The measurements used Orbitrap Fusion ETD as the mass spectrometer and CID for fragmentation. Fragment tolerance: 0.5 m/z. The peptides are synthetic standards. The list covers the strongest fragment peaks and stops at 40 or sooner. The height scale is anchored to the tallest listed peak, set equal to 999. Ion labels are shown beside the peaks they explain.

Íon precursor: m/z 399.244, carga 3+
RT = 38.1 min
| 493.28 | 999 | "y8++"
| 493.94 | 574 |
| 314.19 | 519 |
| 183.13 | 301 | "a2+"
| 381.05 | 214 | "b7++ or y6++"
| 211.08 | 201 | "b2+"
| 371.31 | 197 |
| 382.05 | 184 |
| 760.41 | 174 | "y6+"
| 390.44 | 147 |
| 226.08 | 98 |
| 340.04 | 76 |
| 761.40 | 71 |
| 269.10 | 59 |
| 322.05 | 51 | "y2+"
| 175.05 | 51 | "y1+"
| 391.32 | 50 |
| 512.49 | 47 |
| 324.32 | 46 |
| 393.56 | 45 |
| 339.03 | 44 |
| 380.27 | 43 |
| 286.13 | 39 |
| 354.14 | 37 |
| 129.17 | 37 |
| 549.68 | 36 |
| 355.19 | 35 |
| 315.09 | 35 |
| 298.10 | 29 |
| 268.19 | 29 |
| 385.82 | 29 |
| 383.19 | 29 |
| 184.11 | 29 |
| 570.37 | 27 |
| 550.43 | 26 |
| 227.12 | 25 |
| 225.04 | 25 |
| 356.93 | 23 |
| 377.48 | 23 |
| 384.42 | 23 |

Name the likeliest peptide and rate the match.
1. PIPKPDLIFR (0.99)

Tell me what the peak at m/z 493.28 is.
At m/z 493.28 the ion is y8++, which denotes the last 8 residues (PKPDLIFR), charge 2+.

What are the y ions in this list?
y1, y2, y6 and y8.